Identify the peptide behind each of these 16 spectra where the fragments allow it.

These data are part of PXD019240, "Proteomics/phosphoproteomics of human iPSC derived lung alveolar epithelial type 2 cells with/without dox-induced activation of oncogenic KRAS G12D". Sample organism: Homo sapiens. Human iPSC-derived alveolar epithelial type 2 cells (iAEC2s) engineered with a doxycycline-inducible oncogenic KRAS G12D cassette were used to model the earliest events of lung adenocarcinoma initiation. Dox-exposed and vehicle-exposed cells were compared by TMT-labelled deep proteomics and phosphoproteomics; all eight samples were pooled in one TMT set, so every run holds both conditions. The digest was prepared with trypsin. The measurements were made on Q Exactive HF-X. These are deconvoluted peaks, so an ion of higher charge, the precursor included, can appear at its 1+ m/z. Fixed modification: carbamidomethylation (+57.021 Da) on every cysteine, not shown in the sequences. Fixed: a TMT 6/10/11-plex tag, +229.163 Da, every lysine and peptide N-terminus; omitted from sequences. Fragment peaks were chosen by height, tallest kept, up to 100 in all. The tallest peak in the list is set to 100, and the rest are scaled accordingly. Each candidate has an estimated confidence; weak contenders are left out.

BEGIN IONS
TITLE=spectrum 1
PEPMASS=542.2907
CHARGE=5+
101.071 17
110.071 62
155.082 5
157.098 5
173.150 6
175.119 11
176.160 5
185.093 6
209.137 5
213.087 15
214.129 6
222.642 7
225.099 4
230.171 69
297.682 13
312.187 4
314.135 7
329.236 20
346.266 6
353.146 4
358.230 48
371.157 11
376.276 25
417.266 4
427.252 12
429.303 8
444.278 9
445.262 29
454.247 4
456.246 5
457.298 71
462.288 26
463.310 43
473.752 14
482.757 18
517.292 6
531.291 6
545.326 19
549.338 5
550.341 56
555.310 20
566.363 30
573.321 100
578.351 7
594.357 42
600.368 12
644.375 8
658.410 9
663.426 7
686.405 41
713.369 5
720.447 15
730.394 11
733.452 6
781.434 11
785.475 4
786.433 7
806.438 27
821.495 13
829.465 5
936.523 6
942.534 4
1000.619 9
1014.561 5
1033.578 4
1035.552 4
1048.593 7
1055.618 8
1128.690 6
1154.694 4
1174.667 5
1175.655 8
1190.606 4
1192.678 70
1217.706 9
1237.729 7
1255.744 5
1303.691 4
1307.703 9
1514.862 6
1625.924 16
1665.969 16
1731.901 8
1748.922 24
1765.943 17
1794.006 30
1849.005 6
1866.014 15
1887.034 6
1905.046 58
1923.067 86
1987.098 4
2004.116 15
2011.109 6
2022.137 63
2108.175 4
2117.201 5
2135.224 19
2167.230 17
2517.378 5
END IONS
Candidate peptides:
* VQPSPGSVGTHQLASGGHHIEVQR - 90%
Error: +0.7 ppm
Fragment annotation: 175.119 (y1) | 531.291 (y4) | 644.375 (y5) | 781.434 (y6) | 1190.606 (y11) | 1303.691 (y12) | 329.236 (b1) | 457.298 (b2) | 429.303 (a2) | 101.071 (imm(Q)) | 110.071 (imm(H)) | 230.171 (cleaved tag)

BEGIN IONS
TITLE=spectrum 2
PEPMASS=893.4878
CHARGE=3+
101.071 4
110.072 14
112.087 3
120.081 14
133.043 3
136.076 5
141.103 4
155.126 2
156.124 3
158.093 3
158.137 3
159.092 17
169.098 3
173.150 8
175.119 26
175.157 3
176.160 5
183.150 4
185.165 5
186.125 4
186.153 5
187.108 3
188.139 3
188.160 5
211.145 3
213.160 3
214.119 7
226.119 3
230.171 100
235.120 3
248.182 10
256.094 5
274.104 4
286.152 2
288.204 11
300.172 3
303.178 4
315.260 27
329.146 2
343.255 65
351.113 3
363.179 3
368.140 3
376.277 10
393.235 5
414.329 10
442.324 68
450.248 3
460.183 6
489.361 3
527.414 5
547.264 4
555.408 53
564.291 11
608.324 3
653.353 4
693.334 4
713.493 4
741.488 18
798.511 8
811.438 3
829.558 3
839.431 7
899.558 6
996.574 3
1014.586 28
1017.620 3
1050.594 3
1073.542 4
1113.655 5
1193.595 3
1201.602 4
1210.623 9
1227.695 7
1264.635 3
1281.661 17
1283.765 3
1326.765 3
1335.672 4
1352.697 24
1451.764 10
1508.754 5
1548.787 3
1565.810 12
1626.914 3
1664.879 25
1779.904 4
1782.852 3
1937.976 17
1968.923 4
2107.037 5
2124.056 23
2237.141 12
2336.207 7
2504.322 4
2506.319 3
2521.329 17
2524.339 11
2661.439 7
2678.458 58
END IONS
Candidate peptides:
* LVIWGTDVNVAACKENFQR - 99%
Error: -0.0 ppm
Fragment annotation: 175.119 (y1) | 303.178 (y2) | 450.248 (y3) | 564.291 (y4) | 693.334 (y5) | 1050.594 (y6) | 1210.623 (y7) | 1281.661 (y8) | 1352.697 (y9) | 1451.764 (y10) | 1565.810 (y11) | 1664.879 (y12) | 1779.904 (y13) | 1937.976 (y15) | 2124.056 (y16) | 2237.141 (y17) | 2336.207 (y18) | 343.255 (b1) | 442.324 (b2) | 555.408 (b3) | 741.488 (b4) | 798.511 (b5) | 899.558 (b6) | 1014.586 (b7) | 1113.655 (b8) | 1227.695 (b9) | 1326.765 (b10) | 158.093 (y1-17) | 286.152 (y2-17) | 547.264 (y4-17) | 1193.595 (y7-17) | 1264.635 (y8-17) | 1335.672 (y9-17) | 1548.787 (y11-17) | 2107.037 (y16-17) | 996.574 (b7-18) | 315.260 (a1) | 414.329 (a2) | 527.414 (a3) | 713.493 (a4) | 2678.458 (prec) | 185.165 (internal-VI-28) | 186.125 (internal-VN-28) | 213.160 (internal-VI) | 214.119 (internal-VN) | 256.094 (internal-GTD-18) | 274.104 (internal-GTD) | 300.172 (internal-IW) | 329.146 (internal-DVN) | 460.183 (internal-WGTD) | 101.071 (imm(Q)) | 112.087 (imm(R-17)) | 120.081 (imm(F)) | 133.043 (imm(C(cam))) | 159.092 (imm(W)) | 230.171 (cleaved tag)

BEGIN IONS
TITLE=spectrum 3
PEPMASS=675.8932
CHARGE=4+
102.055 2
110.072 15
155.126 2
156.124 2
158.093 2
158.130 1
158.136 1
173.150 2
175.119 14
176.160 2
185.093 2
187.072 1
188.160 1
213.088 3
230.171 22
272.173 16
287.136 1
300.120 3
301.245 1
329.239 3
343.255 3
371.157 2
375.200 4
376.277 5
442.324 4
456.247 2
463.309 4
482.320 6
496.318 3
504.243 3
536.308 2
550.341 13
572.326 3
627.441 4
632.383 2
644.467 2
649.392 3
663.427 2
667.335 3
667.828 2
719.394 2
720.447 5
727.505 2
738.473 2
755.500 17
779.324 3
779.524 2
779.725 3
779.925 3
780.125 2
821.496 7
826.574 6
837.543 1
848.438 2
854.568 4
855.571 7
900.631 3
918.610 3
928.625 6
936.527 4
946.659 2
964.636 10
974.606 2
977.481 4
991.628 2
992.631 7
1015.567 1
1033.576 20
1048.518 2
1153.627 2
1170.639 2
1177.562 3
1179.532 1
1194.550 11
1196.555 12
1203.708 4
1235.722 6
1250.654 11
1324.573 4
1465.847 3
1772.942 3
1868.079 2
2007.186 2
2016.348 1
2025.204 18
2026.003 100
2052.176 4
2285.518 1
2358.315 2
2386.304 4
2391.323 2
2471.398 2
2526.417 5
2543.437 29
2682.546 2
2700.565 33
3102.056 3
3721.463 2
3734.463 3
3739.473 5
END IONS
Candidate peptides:
* IVKEPTSHDNKDICK - 90%
Error: -0.5 ppm
Fragment annotation: 376.277 (y1) | 536.308 (y2) | 649.392 (y3) | 1235.722 (y6) | 1772.942 (y11) | 2358.315 (y14) | 343.255 (b1) | 442.324 (b2) | 928.625 (b4) | 1465.847 (b9) | 2052.176 (b12) | 900.631 (a4) | 2700.565 (prec) | 102.055 (imm(E)) | 110.072 (imm(H)) | 230.171 (cleaved tag)

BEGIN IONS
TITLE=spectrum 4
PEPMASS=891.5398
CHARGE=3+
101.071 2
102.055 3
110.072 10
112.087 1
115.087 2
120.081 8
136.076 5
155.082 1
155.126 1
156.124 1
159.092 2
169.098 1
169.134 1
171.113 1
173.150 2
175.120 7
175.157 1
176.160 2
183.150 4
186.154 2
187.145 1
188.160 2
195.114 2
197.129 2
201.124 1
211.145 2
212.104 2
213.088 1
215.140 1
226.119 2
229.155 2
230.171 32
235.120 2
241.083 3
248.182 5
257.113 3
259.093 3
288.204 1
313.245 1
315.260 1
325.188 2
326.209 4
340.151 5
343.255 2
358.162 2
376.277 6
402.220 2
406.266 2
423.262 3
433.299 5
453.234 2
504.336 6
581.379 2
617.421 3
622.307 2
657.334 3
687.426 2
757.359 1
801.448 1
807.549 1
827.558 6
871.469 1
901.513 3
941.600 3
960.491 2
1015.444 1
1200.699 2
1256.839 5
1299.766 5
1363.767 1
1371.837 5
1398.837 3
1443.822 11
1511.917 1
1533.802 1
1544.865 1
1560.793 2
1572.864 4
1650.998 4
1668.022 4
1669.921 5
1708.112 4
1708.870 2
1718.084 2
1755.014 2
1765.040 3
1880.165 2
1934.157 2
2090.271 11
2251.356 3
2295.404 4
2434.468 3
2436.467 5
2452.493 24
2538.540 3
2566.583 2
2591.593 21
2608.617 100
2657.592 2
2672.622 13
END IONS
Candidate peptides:
* M(+15.99)FLRGDSVIVVLRNPLIAGK - 90%
Error: -0.0 ppm
Fragment annotation: 376.277 (y1) | 433.299 (y2) | 504.336 (y3) | 617.421 (y4) | 827.558 (y6) | 941.600 (y7) | 1708.112 (y14) | 1880.165 (y16) | 1363.767 (b10) | 901.513 (b6-64) | 1200.699 (b9-64) | 1299.766 (b10-64) | 1398.837 (b11-64) | 1511.917 (b12-64) | 1668.022 (b13-64) | 2672.622 (prec) | 112.087 (imm(R-17)) | 120.081 (imm(F)) | 230.171 (cleaved tag)

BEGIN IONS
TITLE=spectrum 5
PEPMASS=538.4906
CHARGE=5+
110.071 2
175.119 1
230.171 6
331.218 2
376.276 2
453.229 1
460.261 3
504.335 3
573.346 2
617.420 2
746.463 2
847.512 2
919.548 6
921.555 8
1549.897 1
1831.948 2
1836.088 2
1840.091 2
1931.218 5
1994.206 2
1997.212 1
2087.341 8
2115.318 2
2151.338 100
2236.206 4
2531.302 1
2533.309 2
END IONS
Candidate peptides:
* CRPLTPEGKQRPQGGDFMR - 60%
Fragment annotation: 175.119 (y1) | 453.229 (y3) | 1831.948 (y14) | 2236.206 (b16) | 230.171 (cleaved tag)

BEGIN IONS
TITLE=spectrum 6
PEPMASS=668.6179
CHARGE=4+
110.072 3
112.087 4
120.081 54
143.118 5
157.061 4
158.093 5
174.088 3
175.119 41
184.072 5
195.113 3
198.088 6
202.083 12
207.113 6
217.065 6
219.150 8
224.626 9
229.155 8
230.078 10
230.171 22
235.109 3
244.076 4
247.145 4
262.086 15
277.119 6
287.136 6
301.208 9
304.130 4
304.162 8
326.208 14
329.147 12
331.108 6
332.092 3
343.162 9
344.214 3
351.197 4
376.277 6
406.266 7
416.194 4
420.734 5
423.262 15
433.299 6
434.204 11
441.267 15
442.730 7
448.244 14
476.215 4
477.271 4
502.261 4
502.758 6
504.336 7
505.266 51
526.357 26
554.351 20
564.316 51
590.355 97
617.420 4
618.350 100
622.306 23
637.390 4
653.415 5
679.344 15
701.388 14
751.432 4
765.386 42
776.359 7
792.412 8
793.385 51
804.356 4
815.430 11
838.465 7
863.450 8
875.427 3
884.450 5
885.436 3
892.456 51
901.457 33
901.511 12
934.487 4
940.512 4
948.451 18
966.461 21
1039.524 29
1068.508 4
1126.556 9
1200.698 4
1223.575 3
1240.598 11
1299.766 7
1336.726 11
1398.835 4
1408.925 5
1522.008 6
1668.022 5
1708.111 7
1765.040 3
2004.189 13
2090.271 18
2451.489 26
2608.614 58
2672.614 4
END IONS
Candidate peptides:
* NYDIGAALDTIQYSKHPPPL - 75%
* AKVTRVEFEELCADLFER picked at isotope +1 - 5%
The evidence is split between these peptides.
Fragment annotation under the best match: 229.155 (y2) | 326.208 (y3) | 423.262 (y4) | 344.214 (b1) | 622.306 (b3) | 792.412 (b5) | 863.450 (b6) | 934.487 (b7) | 110.072 (imm(H)) | 230.171 (cleaved tag)

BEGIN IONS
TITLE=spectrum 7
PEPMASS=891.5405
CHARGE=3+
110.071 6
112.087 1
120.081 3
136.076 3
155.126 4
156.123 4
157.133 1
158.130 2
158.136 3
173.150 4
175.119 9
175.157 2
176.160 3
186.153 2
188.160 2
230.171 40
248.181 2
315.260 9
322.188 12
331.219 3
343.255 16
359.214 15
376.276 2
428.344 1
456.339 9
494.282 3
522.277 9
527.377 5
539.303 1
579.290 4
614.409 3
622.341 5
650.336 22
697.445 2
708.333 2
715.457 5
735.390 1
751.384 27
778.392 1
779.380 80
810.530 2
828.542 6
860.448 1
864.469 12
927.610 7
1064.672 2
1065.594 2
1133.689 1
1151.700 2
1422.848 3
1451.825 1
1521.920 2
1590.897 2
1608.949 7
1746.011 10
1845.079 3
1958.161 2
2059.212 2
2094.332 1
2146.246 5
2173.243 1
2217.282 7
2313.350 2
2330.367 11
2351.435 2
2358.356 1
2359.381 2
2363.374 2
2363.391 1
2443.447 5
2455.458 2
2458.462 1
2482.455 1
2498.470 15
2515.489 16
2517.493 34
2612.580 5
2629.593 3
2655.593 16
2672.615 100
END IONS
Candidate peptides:
* LLASTLVHSVKKEQEFR - 99%
Error: +0.1 ppm
Fragment annotation: 175.119 (y1) | 322.188 (y2) | 579.290 (y4) | 708.333 (y5) | 1065.594 (y6) | 1422.848 (y7) | 1521.920 (y8) | 1608.949 (y9) | 1746.011 (y10) | 1845.079 (y11) | 1958.161 (y12) | 2059.212 (y13) | 2146.246 (y14) | 2217.282 (y15) | 2330.367 (y16) | 343.255 (b1) | 456.339 (b2) | 527.377 (b3) | 614.409 (b4) | 715.457 (b5) | 828.542 (b6) | 927.610 (b7) | 1064.672 (b8) | 1151.700 (b9) | 2094.332 (b13) | 2351.435 (b15) | 2313.350 (y16-17) | 697.445 (b5-18) | 810.530 (b6-18) | 1133.689 (b9-18) | 315.260 (a1) | 428.344 (a2) | 2672.615 (prec) | 110.071 (imm(H)) | 112.087 (imm(R-17)) | 120.081 (imm(F)) | 230.171 (cleaved tag)

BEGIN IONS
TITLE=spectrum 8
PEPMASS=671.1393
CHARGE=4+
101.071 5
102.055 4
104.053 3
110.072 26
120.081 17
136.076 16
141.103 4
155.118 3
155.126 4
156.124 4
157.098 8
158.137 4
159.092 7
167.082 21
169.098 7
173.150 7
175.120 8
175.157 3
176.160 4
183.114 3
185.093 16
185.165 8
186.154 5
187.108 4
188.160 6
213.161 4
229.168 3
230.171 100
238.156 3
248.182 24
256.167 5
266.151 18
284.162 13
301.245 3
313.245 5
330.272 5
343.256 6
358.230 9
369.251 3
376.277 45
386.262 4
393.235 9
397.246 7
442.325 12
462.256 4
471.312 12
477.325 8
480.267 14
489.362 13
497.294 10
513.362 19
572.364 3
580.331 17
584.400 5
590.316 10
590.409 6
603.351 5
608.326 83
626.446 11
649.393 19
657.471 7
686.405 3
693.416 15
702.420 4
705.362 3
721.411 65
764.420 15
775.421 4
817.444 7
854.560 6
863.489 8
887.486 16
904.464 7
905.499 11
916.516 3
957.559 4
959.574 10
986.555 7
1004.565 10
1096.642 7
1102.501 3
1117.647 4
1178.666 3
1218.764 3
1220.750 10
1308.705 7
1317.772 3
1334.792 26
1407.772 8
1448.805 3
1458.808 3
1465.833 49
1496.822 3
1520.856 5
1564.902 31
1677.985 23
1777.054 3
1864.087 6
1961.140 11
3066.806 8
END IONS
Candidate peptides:
* YSQIPSVLVMNKVDCLK - 99%
Error: +0.6 ppm
Fragment annotation: 376.277 (y1) | 489.362 (y2) | 649.393 (y3) | 764.420 (y4) | 863.489 (y5) | 1220.750 (y6) | 1334.792 (y7) | 1465.833 (y8) | 1564.902 (y9) | 1677.985 (y10) | 1777.054 (y11) | 1864.087 (y12) | 1961.140 (y13) | 393.235 (b1) | 480.267 (b2) | 608.326 (b3) | 721.411 (b4) | 905.499 (b6) | 1004.565 (b7) | 1117.647 (b8) | 959.574 (b13^2) | 1317.772 (y7-17) | 1448.805 (y8-17) | 462.256 (b2-18) | 590.316 (b3-18) | 887.486 (b6-18) | 986.555 (b7-18) | 580.331 (a3) | 693.416 (a4) | 157.098 (internal-PS-28) | 167.082 (internal-PS-18) | 169.098 (internal-SV-18) | 185.093 (internal-PS) | 185.165 (internal-VL-28) | 187.108 (internal-SV) | 213.161 (internal-VL) | 266.151 (internal-PSV-18) | 284.162 (internal-PSV) | 397.246 (internal-IPSV) | 572.364 (internal-KVD) | 603.351 (internal-MNK) | 686.405 (internal-NKVD) | 702.420 (internal-VMNK) | 101.071 (imm(Q)) | 104.053 (imm(M)) | 136.076 (imm(Y)) | 230.171 (cleaved tag)

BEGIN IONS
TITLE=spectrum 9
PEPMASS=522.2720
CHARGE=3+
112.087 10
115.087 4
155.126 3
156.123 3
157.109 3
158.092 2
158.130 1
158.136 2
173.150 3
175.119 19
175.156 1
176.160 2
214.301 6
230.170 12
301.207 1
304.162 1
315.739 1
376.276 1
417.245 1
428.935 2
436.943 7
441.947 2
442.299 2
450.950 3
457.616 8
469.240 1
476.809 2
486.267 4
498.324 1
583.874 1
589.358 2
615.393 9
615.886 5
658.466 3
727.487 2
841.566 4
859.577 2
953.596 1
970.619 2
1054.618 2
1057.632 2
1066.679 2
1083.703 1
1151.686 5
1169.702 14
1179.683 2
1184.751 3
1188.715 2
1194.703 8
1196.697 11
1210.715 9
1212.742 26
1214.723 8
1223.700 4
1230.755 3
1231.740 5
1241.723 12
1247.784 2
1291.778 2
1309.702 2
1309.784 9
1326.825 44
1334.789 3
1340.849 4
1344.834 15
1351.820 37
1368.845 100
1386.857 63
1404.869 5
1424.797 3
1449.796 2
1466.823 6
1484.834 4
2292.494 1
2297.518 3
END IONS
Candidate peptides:
* AKS(+79.97)RS(+79.97)LER - 90%
Error: +0.0 ppm
Fragment annotation: 175.119 (y1) | 304.162 (y2) | 417.245 (y3) | 301.207 (b1) | 658.466 (b2) | 157.109 (y1-18) | 158.092 (y1-17) | 486.267 (y4-98) | 727.487 (b3-98) | 442.299 (b4-98^2) | 112.087 (imm(R-17)) | 230.170 (cleaved tag)

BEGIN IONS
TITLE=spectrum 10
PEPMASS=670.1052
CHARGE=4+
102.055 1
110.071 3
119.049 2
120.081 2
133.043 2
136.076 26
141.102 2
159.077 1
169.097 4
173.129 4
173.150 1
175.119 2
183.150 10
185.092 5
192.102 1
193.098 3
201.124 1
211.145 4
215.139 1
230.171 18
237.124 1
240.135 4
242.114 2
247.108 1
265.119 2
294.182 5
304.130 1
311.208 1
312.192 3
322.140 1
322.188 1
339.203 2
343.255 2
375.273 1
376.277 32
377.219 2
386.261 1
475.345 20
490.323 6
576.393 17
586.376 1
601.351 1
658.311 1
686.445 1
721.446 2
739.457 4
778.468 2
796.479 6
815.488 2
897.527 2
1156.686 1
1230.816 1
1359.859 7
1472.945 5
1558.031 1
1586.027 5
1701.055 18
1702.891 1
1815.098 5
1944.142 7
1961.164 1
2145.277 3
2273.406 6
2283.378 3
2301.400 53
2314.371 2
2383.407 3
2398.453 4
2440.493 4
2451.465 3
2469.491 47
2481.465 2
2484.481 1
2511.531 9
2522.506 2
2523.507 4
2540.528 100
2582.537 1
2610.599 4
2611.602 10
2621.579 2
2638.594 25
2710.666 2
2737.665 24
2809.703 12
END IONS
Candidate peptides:
* LFPVECPKTVENFCVHSR - 90%
Error: -0.2 ppm
Fragment annotation: 175.119 (y1) | 658.311 (y5) | 1702.891 (y12) | 343.255 (b1) | 490.323 (b2) | 686.445 (b4) | 815.488 (b5) | 102.055 (imm(E)) | 110.071 (imm(H)) | 120.081 (imm(F)) | 133.043 (imm(C(cam))) | 230.171 (cleaved tag)

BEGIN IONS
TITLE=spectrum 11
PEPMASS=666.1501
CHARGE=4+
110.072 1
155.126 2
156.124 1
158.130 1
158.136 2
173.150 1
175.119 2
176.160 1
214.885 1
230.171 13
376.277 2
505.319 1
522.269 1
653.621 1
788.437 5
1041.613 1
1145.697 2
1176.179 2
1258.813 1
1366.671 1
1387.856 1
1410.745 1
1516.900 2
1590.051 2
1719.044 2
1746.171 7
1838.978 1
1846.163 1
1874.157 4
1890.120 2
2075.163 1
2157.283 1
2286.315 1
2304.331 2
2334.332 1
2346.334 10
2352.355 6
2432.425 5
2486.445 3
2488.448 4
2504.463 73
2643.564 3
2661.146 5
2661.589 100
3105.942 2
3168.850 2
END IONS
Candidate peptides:
* KGKQEEEKPGEEK - 90%
Error: -0.4 ppm
Fragment annotation: 376.277 (y1) | 505.319 (y2) | 788.437 (y5) | 1145.697 (y6) | 2075.163 (y12) | 1258.813 (b5) | 1387.856 (b6) | 1516.900 (b7) | 1874.157 (b8) | 2157.283 (b11) | 2286.315 (b12) | 1846.163 (a8) | 2661.589 (prec) | 230.171 (cleaved tag)

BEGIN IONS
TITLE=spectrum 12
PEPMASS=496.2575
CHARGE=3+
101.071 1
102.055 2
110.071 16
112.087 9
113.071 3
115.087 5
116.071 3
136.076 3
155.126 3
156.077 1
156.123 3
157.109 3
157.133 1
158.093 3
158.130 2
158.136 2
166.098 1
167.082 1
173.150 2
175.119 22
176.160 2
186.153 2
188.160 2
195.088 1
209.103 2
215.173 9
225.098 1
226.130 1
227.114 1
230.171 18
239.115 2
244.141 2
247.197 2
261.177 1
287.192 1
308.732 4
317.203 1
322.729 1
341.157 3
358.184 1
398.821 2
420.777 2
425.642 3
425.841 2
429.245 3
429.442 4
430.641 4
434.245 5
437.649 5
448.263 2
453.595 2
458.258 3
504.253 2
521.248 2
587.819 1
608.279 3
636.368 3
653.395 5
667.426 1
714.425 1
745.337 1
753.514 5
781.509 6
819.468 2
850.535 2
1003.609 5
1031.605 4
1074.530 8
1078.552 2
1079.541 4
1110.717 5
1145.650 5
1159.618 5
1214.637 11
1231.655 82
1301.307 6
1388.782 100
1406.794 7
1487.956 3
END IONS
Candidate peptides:
* GKHSYNS(+79.97)R - 99%
Error: +0.8 ppm
Fragment annotation: 175.119 (y1) | 287.192 (b1) | 322.729 (b2^2) | 781.509 (b3) | 1031.605 (b5) | 1145.650 (b6) | 157.109 (y1-18) | 158.093 (y1-17) | 244.141 (y2-98) | 358.184 (y3-98) | 521.248 (y4-98) | 608.279 (y5-98) | 745.337 (y6-98) | 850.535 (b4-18) | 753.514 (a3) | 1003.609 (a5) | 110.071 (imm(H)) | 112.087 (imm(R-17)) | 136.076 (imm(Y)) | 230.171 (cleaved tag)

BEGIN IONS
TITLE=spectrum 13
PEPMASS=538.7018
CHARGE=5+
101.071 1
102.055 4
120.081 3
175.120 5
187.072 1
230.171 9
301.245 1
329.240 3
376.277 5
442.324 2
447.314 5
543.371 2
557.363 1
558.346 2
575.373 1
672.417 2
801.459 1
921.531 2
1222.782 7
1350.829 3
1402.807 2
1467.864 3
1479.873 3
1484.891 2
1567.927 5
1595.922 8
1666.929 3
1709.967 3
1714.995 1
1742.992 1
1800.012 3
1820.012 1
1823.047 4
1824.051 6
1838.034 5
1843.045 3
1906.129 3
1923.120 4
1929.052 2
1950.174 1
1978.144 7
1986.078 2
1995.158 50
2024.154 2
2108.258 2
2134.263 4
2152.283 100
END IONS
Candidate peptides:
* KYKDMNQFGEGEQAK - 90%
Error: +0.4 ppm
Fragment annotation: 376.277 (y1) | 447.314 (y2) | 575.373 (y3) | 1222.782 (b4) | 1467.864 (b6) | 1595.922 (b7) | 1742.992 (b8) | 1800.012 (b9) | 1929.052 (b10) | 1986.078 (b11) | 557.363 (y3-18) | 558.346 (y3-17) | 1567.927 (a7) | 1714.995 (a8) | 101.071 (imm(Q)) | 102.055 (imm(E)) | 120.081 (imm(F)) | 230.171 (cleaved tag)

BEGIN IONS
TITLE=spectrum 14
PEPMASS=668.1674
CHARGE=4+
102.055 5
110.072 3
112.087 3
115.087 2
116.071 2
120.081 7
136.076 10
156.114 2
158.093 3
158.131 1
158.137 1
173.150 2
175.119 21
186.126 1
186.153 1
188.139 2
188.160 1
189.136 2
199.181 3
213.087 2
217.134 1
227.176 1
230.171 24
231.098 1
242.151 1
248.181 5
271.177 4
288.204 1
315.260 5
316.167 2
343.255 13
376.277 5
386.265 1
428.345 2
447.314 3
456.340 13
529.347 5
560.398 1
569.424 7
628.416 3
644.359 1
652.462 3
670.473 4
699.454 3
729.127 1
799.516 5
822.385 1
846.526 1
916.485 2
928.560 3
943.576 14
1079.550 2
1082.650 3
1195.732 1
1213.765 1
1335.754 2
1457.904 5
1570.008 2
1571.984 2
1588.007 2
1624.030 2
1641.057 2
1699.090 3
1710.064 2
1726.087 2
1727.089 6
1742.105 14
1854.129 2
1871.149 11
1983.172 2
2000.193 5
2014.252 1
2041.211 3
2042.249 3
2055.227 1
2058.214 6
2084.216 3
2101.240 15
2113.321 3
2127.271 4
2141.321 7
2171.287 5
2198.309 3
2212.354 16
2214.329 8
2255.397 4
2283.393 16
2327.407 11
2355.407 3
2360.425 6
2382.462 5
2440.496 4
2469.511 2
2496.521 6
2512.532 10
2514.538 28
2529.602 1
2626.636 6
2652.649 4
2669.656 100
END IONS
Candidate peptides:
* LIITEETAKIRPFAVAAVLR - 99%
Error: -0.2 ppm
Fragment annotation: 175.119 (y1) | 288.204 (y2) | 529.347 (y5) | 628.416 (y6) | 699.454 (y7) | 846.526 (y8) | 943.576 (y9) | 1570.008 (y12) | 1641.057 (y13) | 1742.105 (y14) | 1871.149 (y15) | 2000.193 (y16) | 2101.240 (y17) | 2214.329 (y18) | 2327.407 (y19) | 343.255 (b1) | 456.340 (b2) | 569.424 (b3) | 670.473 (b4) | 799.516 (b5) | 928.560 (b6) | 1457.904 (b9) | 1727.089 (b11) | 2042.249 (b14) | 2141.321 (b15) | 2212.354 (b16) | 2283.393 (b17) | 2382.462 (b18) | 158.093 (y1-17) | 271.177 (y2-17) | 1195.732 (y11-17) | 1624.030 (y13-17) | 1854.129 (y15-17) | 1983.172 (y16-17) | 2084.216 (y17-17) | 652.462 (b4-18) | 1710.064 (b11-17) | 315.260 (a1) | 428.345 (a2) | 1699.090 (a11) | 2014.252 (a14) | 2113.321 (a15) | 2255.397 (a17) | 2669.656 (prec) | 199.181 (internal-II-28) | 213.087 (internal-TE-18) | 227.176 (internal-II) | 231.098 (internal-TE) | 242.151 (internal-AVA) | 316.167 (internal-PFA) | 102.055 (imm(E)) | 112.087 (imm(R-17)) | 120.081 (imm(F)) | 230.171 (cleaved tag)

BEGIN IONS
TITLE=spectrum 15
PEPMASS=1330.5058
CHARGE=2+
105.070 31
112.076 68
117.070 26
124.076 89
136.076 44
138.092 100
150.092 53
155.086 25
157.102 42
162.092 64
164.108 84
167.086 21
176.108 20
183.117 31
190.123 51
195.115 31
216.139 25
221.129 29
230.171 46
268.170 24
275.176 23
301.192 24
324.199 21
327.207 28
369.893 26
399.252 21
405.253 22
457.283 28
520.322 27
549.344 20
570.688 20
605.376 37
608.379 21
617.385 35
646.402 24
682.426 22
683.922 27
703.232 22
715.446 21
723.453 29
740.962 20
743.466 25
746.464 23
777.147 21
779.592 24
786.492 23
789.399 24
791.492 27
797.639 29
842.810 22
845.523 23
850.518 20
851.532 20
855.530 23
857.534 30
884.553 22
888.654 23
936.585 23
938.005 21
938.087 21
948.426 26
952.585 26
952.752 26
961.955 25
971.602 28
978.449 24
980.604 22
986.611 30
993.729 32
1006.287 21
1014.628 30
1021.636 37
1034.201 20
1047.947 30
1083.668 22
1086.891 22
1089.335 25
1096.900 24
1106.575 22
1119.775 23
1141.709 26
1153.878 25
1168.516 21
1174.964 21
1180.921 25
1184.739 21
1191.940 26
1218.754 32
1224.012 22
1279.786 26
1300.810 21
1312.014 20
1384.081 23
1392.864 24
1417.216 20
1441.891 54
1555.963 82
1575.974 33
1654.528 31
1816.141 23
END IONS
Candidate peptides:
* M(+15.99)LDPSS(+79.97)SEEES(+79.97)DEGLEEESR - 20%
* M(+15.99)LDPSS(+79.97)S(+79.97)EEESDEGLEEESR - 15%
* M(+15.99)LDPSSS(+79.97)EEES(+79.97)DEGLEEESR - 10%
Positional isomers that this scan does not fully resolve.
Fragment annotation under the best match: 948.426 (y8) | 789.399 (b5) | 230.171 (cleaved tag)

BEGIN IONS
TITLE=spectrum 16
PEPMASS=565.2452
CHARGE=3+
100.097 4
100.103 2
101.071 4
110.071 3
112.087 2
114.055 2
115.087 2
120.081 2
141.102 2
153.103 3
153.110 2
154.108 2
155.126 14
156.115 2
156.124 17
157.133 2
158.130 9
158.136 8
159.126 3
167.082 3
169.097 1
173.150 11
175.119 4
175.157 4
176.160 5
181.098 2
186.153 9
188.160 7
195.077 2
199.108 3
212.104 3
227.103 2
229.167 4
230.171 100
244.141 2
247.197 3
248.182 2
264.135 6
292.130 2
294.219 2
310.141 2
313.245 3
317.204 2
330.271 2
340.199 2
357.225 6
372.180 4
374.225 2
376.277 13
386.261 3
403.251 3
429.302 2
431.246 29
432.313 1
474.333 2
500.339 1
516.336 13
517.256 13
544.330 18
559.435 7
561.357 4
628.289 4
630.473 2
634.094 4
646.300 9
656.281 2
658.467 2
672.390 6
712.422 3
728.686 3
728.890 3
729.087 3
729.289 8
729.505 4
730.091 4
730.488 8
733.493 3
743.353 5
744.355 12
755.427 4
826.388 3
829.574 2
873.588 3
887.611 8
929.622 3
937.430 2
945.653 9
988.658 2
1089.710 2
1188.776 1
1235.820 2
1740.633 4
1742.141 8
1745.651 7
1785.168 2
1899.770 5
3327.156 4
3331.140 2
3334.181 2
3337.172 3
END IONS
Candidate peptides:
* SGGLQT(+79.97)PECLS(+79.97)R - 99%
Error: -0.5 ppm
Fragment annotation: 175.119 (y1) | 317.204 (b1) | 374.225 (b2) | 431.246 (b3) | 544.330 (b4) | 672.390 (b5) | 244.141 (y2-98) | 357.225 (y3-98) | 517.256 (y4-98) | 646.300 (y5-98) | 743.353 (y6-98) | 372.180 (y6-98^2) | 755.427 (b6-98) | 403.251 (a3) | 516.336 (a4) | 101.071 (imm(Q)) | 112.087 (imm(R-17)) | 230.171 (cleaved tag)